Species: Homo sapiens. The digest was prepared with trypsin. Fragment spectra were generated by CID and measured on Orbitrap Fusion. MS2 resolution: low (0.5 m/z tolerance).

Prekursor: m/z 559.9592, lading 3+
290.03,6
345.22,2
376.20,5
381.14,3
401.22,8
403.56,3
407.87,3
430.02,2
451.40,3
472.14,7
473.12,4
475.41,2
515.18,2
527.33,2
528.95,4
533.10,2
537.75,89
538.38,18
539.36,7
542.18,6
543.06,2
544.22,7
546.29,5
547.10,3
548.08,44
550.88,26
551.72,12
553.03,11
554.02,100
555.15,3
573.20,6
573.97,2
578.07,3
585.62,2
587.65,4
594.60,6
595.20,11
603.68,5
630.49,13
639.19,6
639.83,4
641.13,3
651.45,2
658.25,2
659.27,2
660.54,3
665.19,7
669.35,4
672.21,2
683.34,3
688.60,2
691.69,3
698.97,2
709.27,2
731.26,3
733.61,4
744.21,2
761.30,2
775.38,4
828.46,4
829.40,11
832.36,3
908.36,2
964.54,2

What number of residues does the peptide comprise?
It contains 14 residues.

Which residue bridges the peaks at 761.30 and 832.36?
The gap amounts to 71.06; the matching residue is alanine (A) at residue mass 71.04.

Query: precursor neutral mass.
Mass (neutral) 1676.856 Da, computed as (m/z − 1.00728) × 3.

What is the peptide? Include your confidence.
(+229.16)-YGPLTADGTTAPER
Estimated confidence: 99%

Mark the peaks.
y3 at 401.22, y4 at 472.14, b9^2 at 553.03, prec-18^3 at 554.02, y5 at 573.20, b10-18^2 or b10-17^2 at 595.20, b11-18^2 at 630.49, y7 at 731.26, b5 at 761.30, y8-17 at 829.40, b6 at 832.36